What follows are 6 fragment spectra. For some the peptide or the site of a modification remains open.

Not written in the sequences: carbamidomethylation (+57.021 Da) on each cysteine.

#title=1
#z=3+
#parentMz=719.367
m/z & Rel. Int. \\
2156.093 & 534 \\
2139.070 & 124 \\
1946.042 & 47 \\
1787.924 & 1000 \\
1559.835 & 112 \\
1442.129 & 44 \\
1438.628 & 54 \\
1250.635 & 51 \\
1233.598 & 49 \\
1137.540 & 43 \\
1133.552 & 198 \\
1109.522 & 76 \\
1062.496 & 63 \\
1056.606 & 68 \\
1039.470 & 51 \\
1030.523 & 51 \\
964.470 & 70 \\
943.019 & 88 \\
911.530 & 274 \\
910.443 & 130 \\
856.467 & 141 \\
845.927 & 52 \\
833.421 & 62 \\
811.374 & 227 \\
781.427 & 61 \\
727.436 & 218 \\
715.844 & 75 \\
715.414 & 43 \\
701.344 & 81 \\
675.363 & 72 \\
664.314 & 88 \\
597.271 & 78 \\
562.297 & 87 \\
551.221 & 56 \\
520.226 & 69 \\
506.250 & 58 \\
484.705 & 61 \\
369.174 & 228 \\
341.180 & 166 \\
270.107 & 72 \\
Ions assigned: 727.44 y(7), 856.47 y(8), 1056.61 y(10), 1559.84 y(14), 845.93 y(15)++, 1787.92 y(16), 270.11 b(3), 369.17 b(4), 597.27 b(6), 341.18 a(4), 2156.09 parent
Best match: PDGVPMPDKYSLEPVAAELK (0.90)
Chemical formula: C97H154N22O31S
Intensity explained: 52%
Protein: Phosphoglycerate kinase 1 (Pgk1, P09411)
Location: 67-86

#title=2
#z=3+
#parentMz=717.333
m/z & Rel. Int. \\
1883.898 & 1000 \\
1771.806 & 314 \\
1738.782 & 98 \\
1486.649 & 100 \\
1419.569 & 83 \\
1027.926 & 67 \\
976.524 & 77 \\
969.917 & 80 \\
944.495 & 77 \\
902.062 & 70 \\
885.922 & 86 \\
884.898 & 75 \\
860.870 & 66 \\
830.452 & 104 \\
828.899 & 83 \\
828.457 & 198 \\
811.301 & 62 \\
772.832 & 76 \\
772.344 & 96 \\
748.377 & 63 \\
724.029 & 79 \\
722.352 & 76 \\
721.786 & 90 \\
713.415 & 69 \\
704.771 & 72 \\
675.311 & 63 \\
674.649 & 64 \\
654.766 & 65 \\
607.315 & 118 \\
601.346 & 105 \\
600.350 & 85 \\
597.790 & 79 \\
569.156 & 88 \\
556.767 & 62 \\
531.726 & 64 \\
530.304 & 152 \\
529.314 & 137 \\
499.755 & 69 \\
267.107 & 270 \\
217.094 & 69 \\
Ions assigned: 529.31 y(5), 600.35 y(6), 828.46 y(8), 1486.65 y(13), 772.34 y(14)++, 828.90 y(15)++, 885.92 y(16)++, 1883.90 y(17), 267.11 b(2), 607.32 b(5), 1419.57 b(12)-H2O
Best match: EHINLGCDVDFDIAGPSIR and a sodium ion in place of a proton (+21.982 Da), position not fixed by the fragments (0.40)

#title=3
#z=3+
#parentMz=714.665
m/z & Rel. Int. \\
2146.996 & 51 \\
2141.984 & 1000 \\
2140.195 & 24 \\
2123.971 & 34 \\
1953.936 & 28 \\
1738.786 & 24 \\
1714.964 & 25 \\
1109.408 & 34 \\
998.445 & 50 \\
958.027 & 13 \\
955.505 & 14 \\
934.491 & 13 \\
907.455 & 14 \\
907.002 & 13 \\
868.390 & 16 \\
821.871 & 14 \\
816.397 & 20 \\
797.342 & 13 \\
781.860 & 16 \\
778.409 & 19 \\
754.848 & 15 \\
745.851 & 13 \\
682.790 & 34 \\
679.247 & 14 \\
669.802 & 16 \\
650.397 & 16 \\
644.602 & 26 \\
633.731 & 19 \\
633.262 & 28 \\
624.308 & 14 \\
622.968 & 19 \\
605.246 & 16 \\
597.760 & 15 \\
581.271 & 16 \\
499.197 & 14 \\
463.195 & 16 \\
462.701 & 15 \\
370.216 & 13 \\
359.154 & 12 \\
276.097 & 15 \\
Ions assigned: 778.41 y(7), 934.49 y(9), 1953.94 y(18), 276.10 b(3), 1109.41 b(10), 359.15 y(3)-NH3, 754.85 y(14)-H2O++, 868.39 y(16)-H2O++
Best match: GMSLNLEPDNVGVVVFGNDK, carrying a calcium ion in place of two protons (+37.947 Da) at an undetermined site (0.40)

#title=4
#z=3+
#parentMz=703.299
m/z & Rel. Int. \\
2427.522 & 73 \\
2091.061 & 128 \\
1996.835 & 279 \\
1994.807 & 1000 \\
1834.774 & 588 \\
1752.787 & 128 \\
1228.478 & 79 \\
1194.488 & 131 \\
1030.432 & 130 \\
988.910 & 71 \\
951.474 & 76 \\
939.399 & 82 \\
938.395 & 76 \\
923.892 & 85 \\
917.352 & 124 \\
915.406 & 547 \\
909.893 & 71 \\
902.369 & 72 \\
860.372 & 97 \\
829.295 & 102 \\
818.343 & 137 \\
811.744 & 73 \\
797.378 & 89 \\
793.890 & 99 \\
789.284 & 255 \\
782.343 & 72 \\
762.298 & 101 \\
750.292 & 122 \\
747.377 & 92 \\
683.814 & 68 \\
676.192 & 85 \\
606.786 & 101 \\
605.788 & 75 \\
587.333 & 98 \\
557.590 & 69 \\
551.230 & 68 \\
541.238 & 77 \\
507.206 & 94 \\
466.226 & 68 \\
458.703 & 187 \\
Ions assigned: 541.24 y(4), 818.34 y(6), 915.41 y(7), 1834.77 y(14), 1994.81 y(15), 789.28 b(6), 902.37 b(7), 1030.43 b(8), 988.91 y(15)-H2O++
Best match: ICDTNYIQYPNYCSFK plus a sodium ion in place of a proton (+21.982 Da), site not determined (0.90)
Protein: Acrosin-binding protein (Acrbp, Q3V140)
Location: 473-488

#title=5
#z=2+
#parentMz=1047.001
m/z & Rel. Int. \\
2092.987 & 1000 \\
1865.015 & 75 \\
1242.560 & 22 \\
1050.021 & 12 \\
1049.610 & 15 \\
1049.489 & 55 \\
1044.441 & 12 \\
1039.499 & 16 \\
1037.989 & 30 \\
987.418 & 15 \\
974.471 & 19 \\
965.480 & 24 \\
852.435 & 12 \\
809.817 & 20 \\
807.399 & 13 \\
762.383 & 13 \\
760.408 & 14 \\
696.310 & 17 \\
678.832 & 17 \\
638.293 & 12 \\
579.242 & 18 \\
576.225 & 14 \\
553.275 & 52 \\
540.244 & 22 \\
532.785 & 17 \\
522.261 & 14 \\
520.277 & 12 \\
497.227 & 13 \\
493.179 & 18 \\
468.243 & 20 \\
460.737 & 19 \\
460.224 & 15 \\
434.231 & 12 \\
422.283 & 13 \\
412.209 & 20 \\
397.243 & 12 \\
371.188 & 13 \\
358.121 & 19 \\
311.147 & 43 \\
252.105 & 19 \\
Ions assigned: 468.24 y(4), 1242.56 y(10), 311.15 b(2), 553.28 b(4), 965.48 b(8), 532.79 b(9)++, 1037.99 parent-H2O++, 2092.99 parent
Best match: (+26.02)-HFIEQGINVCLCQSYAK (0.40)

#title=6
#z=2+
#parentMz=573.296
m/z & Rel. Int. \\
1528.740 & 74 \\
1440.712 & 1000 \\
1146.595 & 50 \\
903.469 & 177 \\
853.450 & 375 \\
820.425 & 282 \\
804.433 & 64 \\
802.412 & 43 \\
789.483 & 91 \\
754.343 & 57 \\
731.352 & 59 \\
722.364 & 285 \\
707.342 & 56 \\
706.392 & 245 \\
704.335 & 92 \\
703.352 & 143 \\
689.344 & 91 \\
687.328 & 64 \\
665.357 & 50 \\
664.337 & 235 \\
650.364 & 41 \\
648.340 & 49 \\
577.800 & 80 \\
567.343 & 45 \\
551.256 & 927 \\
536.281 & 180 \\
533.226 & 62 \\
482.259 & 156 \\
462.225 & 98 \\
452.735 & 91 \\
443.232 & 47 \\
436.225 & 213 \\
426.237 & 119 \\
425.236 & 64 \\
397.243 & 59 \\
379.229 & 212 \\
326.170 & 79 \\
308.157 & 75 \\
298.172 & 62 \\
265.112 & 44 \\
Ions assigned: 551.26 y(6), 664.34 y(7), 820.43 y(9), 326.17 b(3), 425.24 b(4), 482.26 b(5), 703.35 y(8)-H2O, 802.41 y(9)-H2O, 308.16 b(3)-H2O, 298.17 a(3), 397.24 a(4)
Best match: VEPVGLMTGSGV (0.50)

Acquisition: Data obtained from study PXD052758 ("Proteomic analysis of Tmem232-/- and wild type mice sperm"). Sample: Mus musculus. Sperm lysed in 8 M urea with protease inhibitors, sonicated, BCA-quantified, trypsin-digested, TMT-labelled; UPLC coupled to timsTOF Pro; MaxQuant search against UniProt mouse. Enzyme used for proteolysis: trypsin. The measurements were made on timsTOF Pro. The software merged each recognised isotope cluster into one peak at charge 1.